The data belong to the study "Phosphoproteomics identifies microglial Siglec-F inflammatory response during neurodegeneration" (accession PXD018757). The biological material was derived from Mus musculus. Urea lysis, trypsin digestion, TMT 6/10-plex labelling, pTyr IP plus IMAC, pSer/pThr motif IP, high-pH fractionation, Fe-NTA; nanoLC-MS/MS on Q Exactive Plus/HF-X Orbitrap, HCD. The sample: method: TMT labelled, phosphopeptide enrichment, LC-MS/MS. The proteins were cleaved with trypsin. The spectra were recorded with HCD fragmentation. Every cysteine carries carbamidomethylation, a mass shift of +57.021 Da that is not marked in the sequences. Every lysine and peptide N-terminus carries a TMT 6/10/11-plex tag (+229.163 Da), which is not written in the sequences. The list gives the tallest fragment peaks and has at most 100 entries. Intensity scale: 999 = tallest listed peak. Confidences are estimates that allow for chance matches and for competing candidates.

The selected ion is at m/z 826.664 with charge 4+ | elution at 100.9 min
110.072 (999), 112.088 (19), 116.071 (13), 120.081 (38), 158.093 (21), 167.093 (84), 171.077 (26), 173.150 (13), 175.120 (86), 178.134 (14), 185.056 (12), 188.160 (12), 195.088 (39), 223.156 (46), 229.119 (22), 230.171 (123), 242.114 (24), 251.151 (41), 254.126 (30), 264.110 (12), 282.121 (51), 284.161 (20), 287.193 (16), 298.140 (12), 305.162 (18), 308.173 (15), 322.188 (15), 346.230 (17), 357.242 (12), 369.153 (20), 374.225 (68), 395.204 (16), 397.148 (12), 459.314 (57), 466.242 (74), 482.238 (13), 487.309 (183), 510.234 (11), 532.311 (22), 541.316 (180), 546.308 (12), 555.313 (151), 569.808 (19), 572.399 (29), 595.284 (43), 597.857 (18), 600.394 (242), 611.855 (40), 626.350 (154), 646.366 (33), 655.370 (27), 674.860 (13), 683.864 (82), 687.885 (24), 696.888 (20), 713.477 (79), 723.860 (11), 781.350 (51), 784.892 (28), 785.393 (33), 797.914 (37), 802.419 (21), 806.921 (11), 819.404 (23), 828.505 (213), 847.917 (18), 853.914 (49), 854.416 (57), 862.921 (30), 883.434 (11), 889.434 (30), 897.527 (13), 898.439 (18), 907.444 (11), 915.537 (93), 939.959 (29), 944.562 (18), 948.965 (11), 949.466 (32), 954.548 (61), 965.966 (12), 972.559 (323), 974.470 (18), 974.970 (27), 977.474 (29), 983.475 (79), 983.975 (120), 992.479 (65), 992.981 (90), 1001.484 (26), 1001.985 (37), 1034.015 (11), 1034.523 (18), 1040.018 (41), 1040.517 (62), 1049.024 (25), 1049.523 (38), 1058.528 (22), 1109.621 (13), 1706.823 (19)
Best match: GSIILDSGHLSTASS(+79.97)SDDLKGEEGSFR
Reliability: leaning, 75%
Other contenders: GSIILDSGHLSTASSS(+79.97)DDLKGEEGSFR [doubtful, 10%]; GSIILDSGHLSTAS(+79.97)SSDDLKGEEGSFR [doubtful, 5%]
From protein: Unconventional myosin-XVIIIa (Myo18a, Q9JMH9) | Observed mass: 3302.627 Da
Fragment matches, assuming the first:
imm H	110.072
b8+	972.559
b4+	600.394
b6+	828.505
b3+	487.309
y9++	626.350
b9++	555.313
cleaved tag	230.171
b7+	915.537
y17-H3PO4++ 13C	992.981
y1+	175.120
GH-CO internal	167.093
y10++	683.864
b5+	713.477
y4+	466.242
b2+	374.225
y17-H3PO4++	992.479
b8-H2O+	954.548
a3+	459.314
SGH internal	282.121
y7+	781.350
HL-CO internal	223.156
y5+	595.284
HL internal	251.151
b10++	611.855
GH internal	195.088
y18-H3PO4++ 13C	1049.523
imm F	120.081
b11-H2O++	646.366
y12++ 13C	785.393
y14-H3PO4++	862.921
y25+++	977.474
a4+	572.399
y12++	784.892
b11++	655.370
y18-H3PO4++	1049.024
y13-H3PO4++	819.404
LD internal	229.119
y1-NH3+	158.093
b12-H2O++	696.888
y8++	569.808
imm R-NH3	112.088
b19-H3PO4++	1034.523
a8+	944.562
y2-NH3+	305.162
y15-H3PO4++	898.439
a2+	346.230
b1+	287.193
SGHL internal	395.204
y2+	322.188
GHL internal	308.173
b9+	1109.621
y10-H2O++	674.860
b7-H2O+	897.527
DSGH internal	397.148
b9-H2O++	546.308
SGH-H2O internal	264.110
y16-H3PO4++	948.965